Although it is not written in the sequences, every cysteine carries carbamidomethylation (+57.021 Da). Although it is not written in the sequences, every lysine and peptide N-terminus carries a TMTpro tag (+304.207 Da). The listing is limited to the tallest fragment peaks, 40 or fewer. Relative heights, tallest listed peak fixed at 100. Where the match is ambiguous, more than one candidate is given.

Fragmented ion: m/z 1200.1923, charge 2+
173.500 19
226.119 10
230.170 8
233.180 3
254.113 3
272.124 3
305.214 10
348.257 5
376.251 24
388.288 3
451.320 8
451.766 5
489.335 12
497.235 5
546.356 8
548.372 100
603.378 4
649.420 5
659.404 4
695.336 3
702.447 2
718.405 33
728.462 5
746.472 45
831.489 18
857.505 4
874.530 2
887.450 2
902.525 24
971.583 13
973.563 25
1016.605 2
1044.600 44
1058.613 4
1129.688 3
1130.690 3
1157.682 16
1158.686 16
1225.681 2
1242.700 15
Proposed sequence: ALGGDLAAAIPSSPQPTPK - confident
Modifications: only the fixed ones | Elemental formula: C95[13C]14H181N23[15N]4O32 | Calculated monoisotopic mass: 2398.3717 Da | Organism: Rattus norvegicus | Precursor neutral mass: 2398.370 Da | Order not shown by the fragments: P11-S12
Peak labels:
- 451.32: y1
- 548.37: y2
- 649.42: y3
- 746.47: y4
- 874.53: y5
- 971.58: y6
- 1058.61: y7
- 1242.70: y9
- 376.25: b1
- 489.34: b2
- 546.36: b3
- 603.38: b4
- 718.41: b5
- 831.49: b6
- 902.53: b7
- 973.56: b8
- 1044.60: b9
- 1157.68: b10
- 728.46: y4-H2O
- 857.51: y5-NH3
- 1225.68: y9-NH3
- 348.26: a1
- 1016.61: a9
- 1129.69: a10
- 226.12: int PQ
- 254.11: int PSS-H2O
- 272.12: int PSS
- 497.24: int PSSPQ
- 305.21: intact tag
- 1130.69: a10 M+1
- 1158.69: b10 M+1

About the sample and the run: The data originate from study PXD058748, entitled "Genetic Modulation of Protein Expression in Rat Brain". Organism(s): Rattus norvegicus. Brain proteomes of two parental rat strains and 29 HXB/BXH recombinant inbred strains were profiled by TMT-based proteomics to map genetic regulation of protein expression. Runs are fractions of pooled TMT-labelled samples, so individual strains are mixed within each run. Conditions of this sample: material: whole brain. Peptides were produced with trypsin as the protease. Which instrument and fragmentation? Orbitrap Fusion and HCD.